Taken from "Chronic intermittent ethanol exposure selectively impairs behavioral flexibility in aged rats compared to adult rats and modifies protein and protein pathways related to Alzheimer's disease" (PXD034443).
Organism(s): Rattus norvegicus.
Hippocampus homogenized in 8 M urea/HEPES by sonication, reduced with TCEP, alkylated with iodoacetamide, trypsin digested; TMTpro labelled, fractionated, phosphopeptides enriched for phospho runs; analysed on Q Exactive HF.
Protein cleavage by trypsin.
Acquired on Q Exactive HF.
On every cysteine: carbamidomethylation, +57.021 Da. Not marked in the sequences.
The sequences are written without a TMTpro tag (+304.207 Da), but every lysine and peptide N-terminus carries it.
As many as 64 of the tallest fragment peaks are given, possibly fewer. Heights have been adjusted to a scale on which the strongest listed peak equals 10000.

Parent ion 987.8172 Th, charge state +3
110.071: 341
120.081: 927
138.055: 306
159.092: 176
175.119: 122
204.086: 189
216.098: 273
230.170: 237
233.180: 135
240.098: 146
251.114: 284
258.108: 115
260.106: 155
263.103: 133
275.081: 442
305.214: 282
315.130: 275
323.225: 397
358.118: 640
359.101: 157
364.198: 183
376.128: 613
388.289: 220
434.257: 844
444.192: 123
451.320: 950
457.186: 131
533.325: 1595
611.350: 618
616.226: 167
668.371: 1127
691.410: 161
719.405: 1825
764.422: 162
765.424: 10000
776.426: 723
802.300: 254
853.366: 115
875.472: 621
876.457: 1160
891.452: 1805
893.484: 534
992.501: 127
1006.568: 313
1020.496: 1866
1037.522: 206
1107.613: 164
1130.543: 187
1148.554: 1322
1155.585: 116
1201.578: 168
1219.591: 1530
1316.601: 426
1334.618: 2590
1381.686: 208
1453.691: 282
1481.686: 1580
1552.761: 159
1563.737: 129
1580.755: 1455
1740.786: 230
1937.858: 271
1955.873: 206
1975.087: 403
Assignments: [(451.320, "y1 +K"), (611.350, "y2 +C"), (668.371, "y3 +G"), (765.424, "y4 +P"), (893.484, "y5 +Q"), (1006.568, "y6 +L"), (1107.613, "y7 +T"), (1381.686, "y9 +CN"), (434.257, "b1 +E"), (533.325, "b2 +V"), (719.405, "b3 +W"), (776.426, "b4 +G"), (891.452, "b5 +D"), (1020.496, "b6 +E"), (1148.554, "b7 +Q"), (1219.591, "b8 +A"), (1334.618, "b9 +D"), (1481.686, "b10 +F"), (1580.755, "b11 +V"), (1740.786, "b12 +C"), (1955.873, "b14 +NT"), (876.457, "y5-NH3"), (1130.543, "b7-H2O"), (1201.578, "b8-H2O"), (1316.601, "b9-H2O"), (1563.737, "b11-NH3"), (1937.858, "b14-H2O"), (691.410, "a3"), (992.501, "a6"), (1453.691, "a10"), (1552.761, "a11"), (216.098, "internal-NT"), (240.098, "internal-EQ-H2O"), (258.108, "internal-EQ"), (260.106, "internal-VC"), (263.103, "internal-DF"), (275.081, "internal-CN"), (315.130, "internal-QAD"), (358.118, "internal-CNT-H2O"), (376.128, "internal-CNT"), (120.081, "Imm-F"), (159.092, "Imm-W"), (305.214, "tag ion")]
Interpretation: EVWGDEQADFVCNTLQPGCK, 0.99
Modified residues: only the fixed ones | Elemental formula: C116[13C]14H199N29[15N]4O41S2 | Calculated mass: 2960.4294 Da | Explained intensity: 89% | Bonds covered: 19 of 19 | Protein: Gap junction beta-2 protein (Gjb2, P21994) | Protein's organism: Rattus norvegicus | Measured neutral mass: 2960.430 Da | Order taken from the database: none